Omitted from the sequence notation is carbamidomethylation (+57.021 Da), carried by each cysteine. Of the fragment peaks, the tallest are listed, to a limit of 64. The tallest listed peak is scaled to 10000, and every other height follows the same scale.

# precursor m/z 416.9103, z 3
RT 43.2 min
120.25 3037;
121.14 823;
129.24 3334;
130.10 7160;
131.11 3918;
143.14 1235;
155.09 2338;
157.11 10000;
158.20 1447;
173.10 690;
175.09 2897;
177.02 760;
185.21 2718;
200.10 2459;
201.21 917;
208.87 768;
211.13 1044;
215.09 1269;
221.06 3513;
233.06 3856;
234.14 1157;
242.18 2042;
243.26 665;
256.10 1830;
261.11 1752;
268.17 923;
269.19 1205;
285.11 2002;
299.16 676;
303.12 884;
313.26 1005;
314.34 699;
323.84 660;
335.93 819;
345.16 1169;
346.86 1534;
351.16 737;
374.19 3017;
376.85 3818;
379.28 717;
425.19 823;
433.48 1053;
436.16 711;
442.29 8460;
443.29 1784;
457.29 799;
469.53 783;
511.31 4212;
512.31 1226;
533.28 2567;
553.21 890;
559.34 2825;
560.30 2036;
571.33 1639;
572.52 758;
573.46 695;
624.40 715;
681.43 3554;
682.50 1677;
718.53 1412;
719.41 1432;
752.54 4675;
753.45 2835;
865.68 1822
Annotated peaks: y1 +R (175.09), y3 +AG (303.12), y4 +A (374.19), y5 +H (511.31), y6 +L (624.40), y7 +G (681.43), y8 +A (752.54), y8++ (376.85), y9 +L (865.68), y9++ (433.48), y12++ +GAA (533.28), b2 +AL (185.21), b3 +G (242.18), y2-NH3 (215.09), a2 or y1-H2O (157.11), b4 or b8++ (313.26), y5 13C (512.31), y7 13C (682.50), y8 13C (753.45)
Peptide: ALGAALAGLHAAGR - confident
Modifications: none
Molecular formula: C54H93N19O15
Share of listed intensity explained: 40%
Bonds covered: 10 of 13
Protein match: Homoserine kinase (thrB, A0A2N9AR98)
Residues: 128-141
Neutral mass: 1247.709 Da
Stretches of unproven order: A1-L2, A12-G13

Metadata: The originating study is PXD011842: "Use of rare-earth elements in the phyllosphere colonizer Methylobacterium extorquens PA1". Organism(s): Methylorubrum extorquens PA1. Sample conditions: strain: PA1; material: bacterial cells. enzyme=trypsin. The spectra come from Orbitrap Fusion, and fragmentation was by HCD. Fragment m/z values are accurate only to about 0.5.